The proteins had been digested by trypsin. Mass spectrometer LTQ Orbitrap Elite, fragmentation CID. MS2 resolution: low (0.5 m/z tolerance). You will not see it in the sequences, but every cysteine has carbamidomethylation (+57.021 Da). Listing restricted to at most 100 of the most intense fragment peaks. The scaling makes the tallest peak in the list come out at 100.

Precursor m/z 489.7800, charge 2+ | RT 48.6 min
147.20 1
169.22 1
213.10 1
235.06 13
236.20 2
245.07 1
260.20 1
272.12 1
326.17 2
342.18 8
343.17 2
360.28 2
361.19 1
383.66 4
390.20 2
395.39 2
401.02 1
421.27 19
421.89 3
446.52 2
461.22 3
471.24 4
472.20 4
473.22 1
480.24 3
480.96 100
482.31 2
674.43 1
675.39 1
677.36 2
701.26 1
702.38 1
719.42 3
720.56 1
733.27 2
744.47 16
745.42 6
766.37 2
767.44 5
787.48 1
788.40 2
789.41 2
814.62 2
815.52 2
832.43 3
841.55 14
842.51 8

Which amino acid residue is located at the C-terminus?
The residue is lysine (K).

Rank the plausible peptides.
  HPGQIWLK [98%]

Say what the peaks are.
744.47,y6
841.55,y7 +P
421.27,y7^2+
235.06,b2 +HP
719.42,b6
832.43,b7 +L
814.62,b7-H2O
480.96,prec-H2O^2+
720.56,b6 isotope
745.42,y6 isotope
842.51,y7 isotope

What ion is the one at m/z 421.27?
It is y7^2+ at m/z 421.27: the last 7 residues (PGQIWLK), charge 2+.

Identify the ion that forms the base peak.
m/z 480.96 is prec-H2O^2+: the whole peptide after loss of water.